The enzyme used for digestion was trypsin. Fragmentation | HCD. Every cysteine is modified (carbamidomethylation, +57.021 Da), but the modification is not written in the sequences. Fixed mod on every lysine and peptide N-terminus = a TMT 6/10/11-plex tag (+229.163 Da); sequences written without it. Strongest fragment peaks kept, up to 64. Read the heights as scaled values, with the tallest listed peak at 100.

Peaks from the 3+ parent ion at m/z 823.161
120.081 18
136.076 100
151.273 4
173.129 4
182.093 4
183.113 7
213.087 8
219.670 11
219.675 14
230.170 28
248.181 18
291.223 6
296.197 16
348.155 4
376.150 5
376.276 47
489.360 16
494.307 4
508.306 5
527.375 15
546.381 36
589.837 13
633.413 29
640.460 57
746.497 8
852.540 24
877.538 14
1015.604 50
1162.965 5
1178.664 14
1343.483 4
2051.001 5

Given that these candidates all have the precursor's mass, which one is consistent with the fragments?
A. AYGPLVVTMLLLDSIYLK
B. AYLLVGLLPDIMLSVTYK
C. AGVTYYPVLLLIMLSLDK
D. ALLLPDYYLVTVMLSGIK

It's D: ALLLPDYYLVTVMLSGIK. Matches (b and y ions) = 3 for A, 1 for B, 1 for C and 11 for D.

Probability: 99%
Fragment ions:
Y immonium: 136.076
b4: 640.460
b7: 1015.604
y1: 376.276
y3: 546.381
y4: 633.413
intact tag: 230.170
b6: 852.540
y2: 489.360
b3: 527.375
b8: 1178.664
y6: 877.538
y5: 746.497
internal-PD: 213.087
internal-PDY: 376.150